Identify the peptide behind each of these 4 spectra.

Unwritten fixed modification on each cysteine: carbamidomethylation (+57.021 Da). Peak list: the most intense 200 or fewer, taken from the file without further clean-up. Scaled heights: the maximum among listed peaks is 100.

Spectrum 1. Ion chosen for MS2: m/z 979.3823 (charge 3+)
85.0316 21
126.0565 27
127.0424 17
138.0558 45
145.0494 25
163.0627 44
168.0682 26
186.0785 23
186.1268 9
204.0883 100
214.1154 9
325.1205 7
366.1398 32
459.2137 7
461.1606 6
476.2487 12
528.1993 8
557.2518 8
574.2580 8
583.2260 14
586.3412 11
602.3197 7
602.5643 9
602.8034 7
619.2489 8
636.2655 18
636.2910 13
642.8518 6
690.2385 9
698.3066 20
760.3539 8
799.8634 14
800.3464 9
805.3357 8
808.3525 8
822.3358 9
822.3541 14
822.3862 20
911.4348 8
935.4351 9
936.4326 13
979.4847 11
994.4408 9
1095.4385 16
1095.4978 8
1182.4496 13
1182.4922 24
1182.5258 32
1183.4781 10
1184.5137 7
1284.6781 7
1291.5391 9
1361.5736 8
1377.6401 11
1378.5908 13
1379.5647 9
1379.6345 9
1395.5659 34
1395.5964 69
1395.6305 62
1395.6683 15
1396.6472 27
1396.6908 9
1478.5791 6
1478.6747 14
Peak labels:
mz,ion
476.2487,y4
636.2655,y5 +C
822.3541,y6 +W
935.4351,y7 +L
1182.4922,y9 +SC
214.1154,b2 +NV
574.2580,b5 +SCL
760.3539,b6 +W
459.2137,y4-NH3
619.2489,y5-NH3
805.3357,y6-NH3
186.1268,a2
138.0558,HexNAc fragment oxonium
168.0682,HexNAc-2H2O oxonium
186.0785,HexNAc-H2O oxonium
204.0883,HexNAc oxonium
366.1398,HexHexNAc oxonium
528.1993,Hex2HexNAc oxonium
698.3066,Y0++
799.8634,Y1++
1395.6305,Y0
Sequences that fit:
1. N[+1540.5285]VSCLWCNTNK [0.90]
Mods: an N-glycan of composition HexNAc2Hex7 on N1
Theoretical neutral mass: 2935.1356 Da
Intensity explained: 42%
Bonds covered: 5 of 10
Measured neutral mass: 2935.125 Da
Order taken from the database: N1-V2, S3-C4, N8-K11

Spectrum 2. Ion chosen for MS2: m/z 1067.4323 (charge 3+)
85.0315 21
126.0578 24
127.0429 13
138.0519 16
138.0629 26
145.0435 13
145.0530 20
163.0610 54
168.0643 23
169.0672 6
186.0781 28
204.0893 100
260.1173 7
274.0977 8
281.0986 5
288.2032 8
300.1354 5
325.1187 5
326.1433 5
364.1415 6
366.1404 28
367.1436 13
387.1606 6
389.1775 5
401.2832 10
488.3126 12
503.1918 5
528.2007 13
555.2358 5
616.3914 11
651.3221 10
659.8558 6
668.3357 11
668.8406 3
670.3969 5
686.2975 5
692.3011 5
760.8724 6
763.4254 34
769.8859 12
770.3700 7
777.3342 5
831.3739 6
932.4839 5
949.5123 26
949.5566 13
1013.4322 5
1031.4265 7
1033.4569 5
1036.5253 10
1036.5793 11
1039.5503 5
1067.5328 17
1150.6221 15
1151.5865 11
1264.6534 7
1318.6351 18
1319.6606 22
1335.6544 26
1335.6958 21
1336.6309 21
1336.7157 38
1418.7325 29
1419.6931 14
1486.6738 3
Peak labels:
mz,ion
288.2032,y2 +LR
401.2832,y3 +I
488.3126,y4 +S
949.5123,y7 +WFQ
1150.6221,y9 +NS
1264.6534,y10 +N
300.1354,b3 +ANN
387.1606,b4 +S
932.4839,y7-NH3
555.2358,b5-H2O
168.0643,HexNAc-2H2O oxonium
186.0781,HexNAc-H2O oxonium
204.0893,HexNAc oxonium
366.1404,HexHexNAc oxonium
528.2007,Hex2HexNAc oxonium
668.3357,Y0++
769.8859,Y1++
1033.4569,Y4++
1335.6958,Y0
169.0672,HexNAc-2H2O oxonium isotope
367.1436,HexHexNAc oxonium isotope
668.8406,Y0++ isotope
Sequences that fit:
1. ANNSWFQSILR plus an N-glycan near 1865 Da; its composition is open [0.90]
Measured neutral mass: 3199.275 Da

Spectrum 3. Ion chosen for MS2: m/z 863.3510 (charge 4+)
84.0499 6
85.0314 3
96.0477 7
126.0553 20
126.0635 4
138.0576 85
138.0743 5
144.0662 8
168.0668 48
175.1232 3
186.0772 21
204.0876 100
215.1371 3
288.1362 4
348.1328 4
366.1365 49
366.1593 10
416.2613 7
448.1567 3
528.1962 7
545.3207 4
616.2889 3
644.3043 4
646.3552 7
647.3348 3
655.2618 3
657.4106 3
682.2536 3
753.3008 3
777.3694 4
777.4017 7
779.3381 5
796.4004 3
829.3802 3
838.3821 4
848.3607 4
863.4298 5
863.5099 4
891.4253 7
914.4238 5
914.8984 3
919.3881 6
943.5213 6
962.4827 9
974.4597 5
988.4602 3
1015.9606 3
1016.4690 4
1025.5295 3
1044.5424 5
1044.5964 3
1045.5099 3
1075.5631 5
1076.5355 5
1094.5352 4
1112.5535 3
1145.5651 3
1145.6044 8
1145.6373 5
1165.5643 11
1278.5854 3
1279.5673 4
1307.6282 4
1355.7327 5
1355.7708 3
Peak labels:
mz,ion
416.2613,y3 +QIR
646.3552,y5 +TE
777.4017,y6 +M
891.4253,y7 +N
962.4827,y8 +A
1075.5631,y9 +L
682.2536,b6
753.3008,b7 +A
288.1362,b3-H2O
848.3607,b8-H2O
919.3881,b9-H2O
138.0576,HexNAc fragment oxonium
144.0662,HexNAc fragment oxonium
168.0668,HexNAc-2H2O oxonium
186.0772,HexNAc-H2O oxonium
204.0876,HexNAc oxonium
366.1365,HexHexNAc oxonium
528.1962,Hex2HexNAc oxonium
914.4238,Y0++
1015.9606,Y1++
1279.5673,Y4++
1016.4690,Y1++ isotope
Sequences that fit:
1. GTFTDCALANMTEQIR, glycosylated (about 1623 Da of glycan, composition uncertain) [0.90]
Measured neutral mass: 3449.375 Da

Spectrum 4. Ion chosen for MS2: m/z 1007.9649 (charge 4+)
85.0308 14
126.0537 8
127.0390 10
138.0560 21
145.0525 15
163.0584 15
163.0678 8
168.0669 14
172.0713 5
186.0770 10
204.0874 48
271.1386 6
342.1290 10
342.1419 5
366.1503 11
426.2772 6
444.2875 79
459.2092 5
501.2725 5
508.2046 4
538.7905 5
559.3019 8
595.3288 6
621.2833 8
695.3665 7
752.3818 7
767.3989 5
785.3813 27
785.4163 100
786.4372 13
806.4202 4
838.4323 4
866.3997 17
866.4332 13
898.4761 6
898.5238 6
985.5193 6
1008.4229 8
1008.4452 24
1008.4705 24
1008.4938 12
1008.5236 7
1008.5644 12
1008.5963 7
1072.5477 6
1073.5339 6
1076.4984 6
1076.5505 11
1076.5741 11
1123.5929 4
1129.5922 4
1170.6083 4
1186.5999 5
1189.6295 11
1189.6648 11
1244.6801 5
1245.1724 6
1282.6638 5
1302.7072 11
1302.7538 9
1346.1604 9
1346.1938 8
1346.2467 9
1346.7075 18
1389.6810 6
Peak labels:
mz,ion
444.2875,y4
559.3019,y5 +D
785.4163,y7 +PE
898.4761,y8 +I
985.5193,y9 +S
1072.5477,y10 +S
1186.5999,y11 +N
172.0713,b2 +GN
271.1386,b3 +V
752.3818,b8
866.3997,b9 +N
1076.5505,b11 +PI
1189.6295,b12 +L
595.3288,b12++
1302.7072,b13 +L
426.2772,y4-H2O
767.3989,y7-H2O
1282.6638,y12-NH3
138.0560,HexNAc fragment oxonium
168.0669,HexNAc-2H2O oxonium
186.0770,HexNAc-H2O oxonium
204.0874,HexNAc oxonium
1073.5339,Y4+++
1244.6801,Y0++
1346.1938,Y1++
342.1290,internal PED
1245.1724,Y0++ isotope
Sequences that fit:
1. GNVISSHGNPILLN[+1540.5285]SSIPEDPSIK [0.90]
Mods: an N-glycan of composition HexNAc2Hex7 on N14
Theoretical neutral mass: 4027.8254 Da
Intensity explained: 53%
Bonds covered: 13 of 23
Measured neutral mass: 4027.830 Da
Order taken from the database: G1-N2, I4-G8, P10-I11, P18-E19, P21-K24

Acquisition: Derived from Homo sapiens. Deep one-shot shotgun proteome profiling of an adult human dermal fibroblast cell line using a two-meter monolithic silica C18 capillary column without prefractionation. Triplicate measurements were merged to build a customised protein database for a project on iPS cells. Proteins were subjected to digestion with trypsin. The mass spectrometer was TripleTOF 5600.